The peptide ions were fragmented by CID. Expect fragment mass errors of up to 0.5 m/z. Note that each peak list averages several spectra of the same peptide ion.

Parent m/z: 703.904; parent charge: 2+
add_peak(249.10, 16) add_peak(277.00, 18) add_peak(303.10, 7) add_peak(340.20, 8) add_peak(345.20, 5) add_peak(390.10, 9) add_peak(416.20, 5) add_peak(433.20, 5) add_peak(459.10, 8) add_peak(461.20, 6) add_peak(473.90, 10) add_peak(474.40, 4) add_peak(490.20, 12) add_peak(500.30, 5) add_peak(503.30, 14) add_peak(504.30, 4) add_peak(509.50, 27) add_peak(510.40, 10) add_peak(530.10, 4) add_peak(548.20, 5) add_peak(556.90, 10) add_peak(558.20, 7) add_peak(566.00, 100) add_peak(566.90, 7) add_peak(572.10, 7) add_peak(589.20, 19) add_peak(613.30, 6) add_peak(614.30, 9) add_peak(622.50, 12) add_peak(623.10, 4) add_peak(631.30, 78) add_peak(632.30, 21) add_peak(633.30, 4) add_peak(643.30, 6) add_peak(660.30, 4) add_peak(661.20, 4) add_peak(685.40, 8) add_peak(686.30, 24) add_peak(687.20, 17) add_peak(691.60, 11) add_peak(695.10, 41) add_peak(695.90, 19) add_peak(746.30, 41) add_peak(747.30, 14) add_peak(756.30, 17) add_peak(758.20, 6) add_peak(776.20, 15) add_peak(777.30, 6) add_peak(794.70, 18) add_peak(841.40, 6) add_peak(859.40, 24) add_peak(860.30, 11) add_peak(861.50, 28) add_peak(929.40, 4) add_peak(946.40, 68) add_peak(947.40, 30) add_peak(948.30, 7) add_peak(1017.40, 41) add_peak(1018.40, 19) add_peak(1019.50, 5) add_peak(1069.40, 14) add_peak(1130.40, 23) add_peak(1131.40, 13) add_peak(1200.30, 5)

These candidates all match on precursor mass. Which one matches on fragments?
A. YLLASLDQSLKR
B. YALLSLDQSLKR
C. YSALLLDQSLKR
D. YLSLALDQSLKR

A.

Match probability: 99%
Fragment assignments:
- y2, 303.10
- y3, 416.20
- y4, 503.30
- y5, 631.30
- y6, 746.30
- y7, 859.40
- y8, 946.40
- y8++, 473.90
- y9, 1017.40
- y10, 1130.40
- y10++, 566.00
- y11++, 622.50
- b2, 277.00
- b3, 390.10
- b4, 461.20
- b5, 548.20
- b6, 661.20
- b7, 776.20
- y5-H2O, 613.30
- y5-NH3, 614.30
- y7-H2O, 841.40
- y8-NH3, 929.40
- y9-H2O++, 500.30
- y10-H2O++, 556.90
- b5-H2O, 530.10
- b6-H2O, 643.30
- b7-H2O, 758.20
- a2, 249.10
- a4, 433.20
- p-H2O++, 695.10
- y4 iso1, 504.30
- y5 iso1, 632.30
- y6 iso1, 747.30
- b7 iso1, 777.30
- y7 iso1, 860.30
- y8 iso1, 947.40
- y9 iso1, 1018.40
- y10 iso1, 1131.40